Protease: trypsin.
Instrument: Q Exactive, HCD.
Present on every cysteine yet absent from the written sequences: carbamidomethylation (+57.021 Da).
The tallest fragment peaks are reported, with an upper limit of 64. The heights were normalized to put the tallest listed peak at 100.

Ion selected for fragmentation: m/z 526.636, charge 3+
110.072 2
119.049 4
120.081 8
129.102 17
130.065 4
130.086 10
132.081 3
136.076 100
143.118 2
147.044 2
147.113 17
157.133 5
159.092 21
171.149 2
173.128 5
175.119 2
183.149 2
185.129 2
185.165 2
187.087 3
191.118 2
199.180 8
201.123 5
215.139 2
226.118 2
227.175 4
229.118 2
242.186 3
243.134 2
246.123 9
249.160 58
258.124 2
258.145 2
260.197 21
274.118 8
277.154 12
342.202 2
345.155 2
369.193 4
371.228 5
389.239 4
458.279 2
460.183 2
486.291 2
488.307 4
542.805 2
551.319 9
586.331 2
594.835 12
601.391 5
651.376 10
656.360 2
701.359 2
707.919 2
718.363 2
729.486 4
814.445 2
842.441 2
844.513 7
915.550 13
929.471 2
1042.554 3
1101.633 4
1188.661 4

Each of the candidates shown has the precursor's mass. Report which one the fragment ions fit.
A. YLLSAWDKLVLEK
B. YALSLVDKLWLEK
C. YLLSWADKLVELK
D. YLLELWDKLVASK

Option C: YLLSWADKLVELK. Matching b and y ions: 13 for A, 3 for B, 16 for C and 6 for D.

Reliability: 99%
Peak assignments:
ion	m/z
y1-H2O	129.10
y1-NH3	130.09
Imm-Y	136.08
y1	147.11
Imm-W	159.09
LS-CO internal	173.13
LL-CO internal	199.18
LS internal	201.12
EL-CO internal	215.14
LL internal	227.18
VE internal	229.12
y2-H2O	242.19
EL internal	243.13
SW-CO internal	246.12
a2	249.16
WA internal	258.12
y2	260.20
SW internal	274.12
b2	277.15
LVE internal	342.20
SWA internal	345.16
y3-H2O	371.23
y3	389.24
y8++	458.28
SWAD internal	460.18
y4	488.31
y9-NH3++	542.81
y9++	551.32
b10-H2O++	586.33
y10++	594.84
y5	601.39
y11++	651.38
y12++	707.92
y6	729.49
y7	844.51
y8	915.55
y9	1101.63
y10	1188.66